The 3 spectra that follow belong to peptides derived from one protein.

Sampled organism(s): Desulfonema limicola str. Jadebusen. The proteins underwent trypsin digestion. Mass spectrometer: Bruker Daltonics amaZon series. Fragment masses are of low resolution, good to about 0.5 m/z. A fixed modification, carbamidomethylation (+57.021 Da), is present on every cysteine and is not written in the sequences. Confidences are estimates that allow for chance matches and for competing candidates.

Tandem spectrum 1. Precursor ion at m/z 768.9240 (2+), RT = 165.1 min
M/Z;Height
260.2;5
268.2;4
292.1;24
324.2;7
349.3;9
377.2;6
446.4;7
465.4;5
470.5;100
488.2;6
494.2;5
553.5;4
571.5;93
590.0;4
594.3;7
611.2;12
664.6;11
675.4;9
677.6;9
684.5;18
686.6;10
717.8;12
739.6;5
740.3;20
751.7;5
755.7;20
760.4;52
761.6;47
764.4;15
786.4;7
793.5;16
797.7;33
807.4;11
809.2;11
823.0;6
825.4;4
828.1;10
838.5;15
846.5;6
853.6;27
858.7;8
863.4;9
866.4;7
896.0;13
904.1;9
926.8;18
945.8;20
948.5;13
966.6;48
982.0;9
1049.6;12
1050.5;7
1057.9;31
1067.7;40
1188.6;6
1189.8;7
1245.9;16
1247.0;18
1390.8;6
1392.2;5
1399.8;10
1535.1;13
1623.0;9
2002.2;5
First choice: YQGMMELLTPIIK
Est. probability: 99%
Ion assignments:
- 260.2: y2
- 292.1: b2
- 349.3: b3
- 470.5: y4
- 553.5: y5-H2O
- 571.5: y5
- 594.3: b5-NH3
- 611.2: b5
- 684.5: y6
- 740.3: b6
- 797.7: y7
- 825.4: a7
- 853.6: b7
- 926.8: y8
- 948.5: b8-H2O
- 966.6: b8
- 1049.6: b9-H2O
- 1057.9: y9
- 1067.7: b9
- 1188.6: y10
- 1245.9: y11
- 1390.8: b12

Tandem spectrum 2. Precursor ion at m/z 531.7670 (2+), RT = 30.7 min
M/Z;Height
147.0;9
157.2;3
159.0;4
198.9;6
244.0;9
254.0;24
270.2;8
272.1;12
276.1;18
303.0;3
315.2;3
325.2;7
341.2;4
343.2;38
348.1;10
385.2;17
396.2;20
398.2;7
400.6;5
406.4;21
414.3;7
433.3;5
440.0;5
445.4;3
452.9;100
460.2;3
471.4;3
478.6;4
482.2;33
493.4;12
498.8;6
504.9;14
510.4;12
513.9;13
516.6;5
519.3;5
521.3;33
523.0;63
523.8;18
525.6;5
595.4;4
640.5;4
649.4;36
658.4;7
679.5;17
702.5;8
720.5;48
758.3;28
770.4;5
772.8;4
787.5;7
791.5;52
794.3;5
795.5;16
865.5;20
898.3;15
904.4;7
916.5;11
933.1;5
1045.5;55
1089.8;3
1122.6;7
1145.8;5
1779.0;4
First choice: ASIAAQNMEK
Est. probability: 99%
Ion assignments:
- 147.0: y1
- 159.0: b2
- 244.0: a3
- 254.0: b3-H2O
- 272.1: b3
- 276.1: y2
- 315.2: a4
- 343.2: b4
- 396.2: b5-H2O or y7²⁺
- 414.3: b5
- 452.9: y8²⁺
- 521.3: y4
- 523.0: precursor-H2O²⁺
- 649.4: y5
- 702.5: y6-H2O
- 720.5: y6
- 770.4: b8-NH3
- 787.5: b8
- 791.5: y7
- 898.3: b9-H2O
- 904.4: y8
- 916.5: b9

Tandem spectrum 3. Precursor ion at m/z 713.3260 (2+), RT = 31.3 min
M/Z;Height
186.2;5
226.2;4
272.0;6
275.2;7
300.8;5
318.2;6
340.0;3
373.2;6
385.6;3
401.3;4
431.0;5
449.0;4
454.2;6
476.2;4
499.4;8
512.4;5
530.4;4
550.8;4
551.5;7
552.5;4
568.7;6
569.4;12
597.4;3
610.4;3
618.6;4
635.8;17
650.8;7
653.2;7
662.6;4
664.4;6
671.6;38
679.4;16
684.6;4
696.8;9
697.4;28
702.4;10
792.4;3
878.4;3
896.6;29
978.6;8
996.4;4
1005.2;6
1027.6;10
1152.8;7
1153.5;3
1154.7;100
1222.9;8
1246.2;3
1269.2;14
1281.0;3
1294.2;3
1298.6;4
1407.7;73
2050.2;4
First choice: VGDEEGCKFEAGK
Est. probability: 99%
Ion assignments:
- 186.2: y2-H2O
- 275.2: y3
- 373.2: a4
- 401.3: b4
- 449.0: y8²⁺
- 512.4: b5-H2O
- 530.4: b5
- 551.5: y5
- 569.4: b6-H2O
- 662.6: y6-NH3
- 679.4: y6
- 878.4: y8-H2O
- 896.6: y8
- 1154.7: y10

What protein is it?
3-methylmercaptopropionyl-CoA dehydrogenase (acdA3, A0A975BA48).

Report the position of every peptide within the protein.
VGDEEGCKFEAGK (59-71), YQGMMELLTPIIK (388-400), ASIAAQNMEK (542-551).

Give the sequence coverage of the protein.
Coverage by residue: 36 of 603 (6%).